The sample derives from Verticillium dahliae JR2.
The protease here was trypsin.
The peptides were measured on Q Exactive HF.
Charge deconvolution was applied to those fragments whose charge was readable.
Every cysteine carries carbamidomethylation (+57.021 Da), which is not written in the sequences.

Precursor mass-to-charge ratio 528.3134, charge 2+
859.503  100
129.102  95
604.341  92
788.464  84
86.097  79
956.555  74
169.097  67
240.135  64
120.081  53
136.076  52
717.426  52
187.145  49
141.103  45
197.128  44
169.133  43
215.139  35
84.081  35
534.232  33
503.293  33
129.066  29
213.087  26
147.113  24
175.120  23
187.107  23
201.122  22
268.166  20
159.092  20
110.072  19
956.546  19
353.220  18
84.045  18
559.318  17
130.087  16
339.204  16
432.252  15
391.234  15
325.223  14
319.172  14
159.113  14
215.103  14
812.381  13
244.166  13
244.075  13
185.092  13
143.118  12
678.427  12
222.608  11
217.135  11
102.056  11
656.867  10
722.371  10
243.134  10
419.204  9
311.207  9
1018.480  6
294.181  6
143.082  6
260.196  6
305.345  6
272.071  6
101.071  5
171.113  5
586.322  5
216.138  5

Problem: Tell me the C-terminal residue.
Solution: Arginine, symbol R.

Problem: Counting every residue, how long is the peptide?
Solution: The peptide has 11 residues.

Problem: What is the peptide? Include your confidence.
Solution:
* VPAALTALGSR 0.99

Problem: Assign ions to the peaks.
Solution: y1 at 175.120 | y3 at 319.172 | y4 at 432.252 | y5 at 503.293 | y6 at 604.341 | y7 at 717.426 | y8 at 788.464 | y9 at 859.503 | y10 at 956.555 | b2 at 197.128 | b3 at 268.166 | b4 at 339.204 | a2 at 169.133 | a4 at 311.207 | internal-PAA at 240.135 | internal-PAAL at 353.220 | L/I immonium at 86.097